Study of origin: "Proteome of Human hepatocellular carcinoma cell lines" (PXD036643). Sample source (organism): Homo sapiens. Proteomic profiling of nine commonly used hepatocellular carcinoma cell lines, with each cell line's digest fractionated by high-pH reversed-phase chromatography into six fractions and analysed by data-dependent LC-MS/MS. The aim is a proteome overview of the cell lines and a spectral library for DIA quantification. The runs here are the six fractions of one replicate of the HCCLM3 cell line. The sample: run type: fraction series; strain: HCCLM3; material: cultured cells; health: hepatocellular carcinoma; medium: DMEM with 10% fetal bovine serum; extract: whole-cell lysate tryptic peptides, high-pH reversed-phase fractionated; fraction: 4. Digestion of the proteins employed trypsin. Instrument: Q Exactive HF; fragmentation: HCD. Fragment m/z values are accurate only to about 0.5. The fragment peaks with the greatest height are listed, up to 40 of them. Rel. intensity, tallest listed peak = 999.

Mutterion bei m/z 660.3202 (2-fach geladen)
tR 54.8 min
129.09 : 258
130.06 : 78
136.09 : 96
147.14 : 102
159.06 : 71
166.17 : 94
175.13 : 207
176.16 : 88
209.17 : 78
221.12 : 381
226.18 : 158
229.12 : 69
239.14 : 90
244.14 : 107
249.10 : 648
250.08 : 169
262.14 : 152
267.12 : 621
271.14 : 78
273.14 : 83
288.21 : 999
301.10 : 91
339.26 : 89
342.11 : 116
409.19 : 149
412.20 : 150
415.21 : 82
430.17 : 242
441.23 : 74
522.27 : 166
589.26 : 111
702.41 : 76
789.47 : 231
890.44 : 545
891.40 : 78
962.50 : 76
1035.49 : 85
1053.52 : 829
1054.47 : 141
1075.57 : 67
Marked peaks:
y1	175.13
y2	288.21
y4	589.26
y5	702.41
y6	789.47
y7	890.44
y8	1053.52
b2	267.12
b3	430.17
y2-NH3	271.14
y8-H2O	1035.49
b2-H2O	249.10
b3-H2O	412.20
a2	239.14
imm Y	136.09
imm W	159.06
y7 isotope	891.40
y8 isotope	1054.47
Proposed sequence: EHYTSLWDLR, probability 0.99
Modifications: none; Elemental formula: C60H86N16O18; Calculated monoisotopic mass: 1318.6306 Da; Intensity explained: 66%; Source protein: Metalloreductase STEAP2 (STEAP2, Q8NFT2); Location: 96-105; Taxon: Homo sapiens; Neutral mass: 1318.626 Da; Order not shown by the fragments: E1-H2, W7-D8